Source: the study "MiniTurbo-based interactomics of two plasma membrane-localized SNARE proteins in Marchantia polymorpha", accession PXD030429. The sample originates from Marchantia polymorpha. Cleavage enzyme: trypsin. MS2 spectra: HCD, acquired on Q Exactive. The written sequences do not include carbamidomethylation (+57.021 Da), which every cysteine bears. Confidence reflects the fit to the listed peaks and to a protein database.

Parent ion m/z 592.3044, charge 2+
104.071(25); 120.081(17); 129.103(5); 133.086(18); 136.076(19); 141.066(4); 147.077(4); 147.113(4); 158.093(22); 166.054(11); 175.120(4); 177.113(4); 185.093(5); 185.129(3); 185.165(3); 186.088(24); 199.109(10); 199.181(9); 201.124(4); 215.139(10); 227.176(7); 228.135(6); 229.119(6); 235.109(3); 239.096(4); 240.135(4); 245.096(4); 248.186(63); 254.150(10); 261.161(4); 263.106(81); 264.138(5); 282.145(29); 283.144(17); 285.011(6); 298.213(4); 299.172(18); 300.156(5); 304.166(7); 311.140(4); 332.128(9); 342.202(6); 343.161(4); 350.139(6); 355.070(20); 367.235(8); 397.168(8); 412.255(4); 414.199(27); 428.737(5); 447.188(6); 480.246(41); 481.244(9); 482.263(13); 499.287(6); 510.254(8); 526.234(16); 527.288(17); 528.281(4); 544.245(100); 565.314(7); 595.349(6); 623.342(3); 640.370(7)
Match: NALDLLPPSPM(+15.99) - 0.99
Modified residues: oxidation on M11
Explained intensity: 60%
Cleavages seen: 9 of 10
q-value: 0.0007
Termini: one end was not made by the enzyme
Identified fragments:
- 158.093: a2
- 166.054: y1
- 185.093: PS internal
- 185.129: AL internal
- 186.088: b2
- 199.109: y2-CH4SO
- 199.181: LL-CO internal
- 201.124: LD-CO internal
- 227.176: LL internal
- 229.119: LD internal
- 245.096: y2-H2O
- 263.106: y2
- 282.145: b3-NH3
- 299.172: b3
- 300.156: ALD internal
- 332.128: y3-H2O
- 342.202: LDL internal
- 350.139: y3
- 397.168: b4-NH3
- 414.199: b4
- 447.188: y4
- 480.246: y5-CH4SO
- 499.287: a5
- 510.254: b5-NH3
- 526.234: y5-H2O
- 527.288: b5
- 544.245: y5
- 623.342: b6-NH3
- 640.370: b6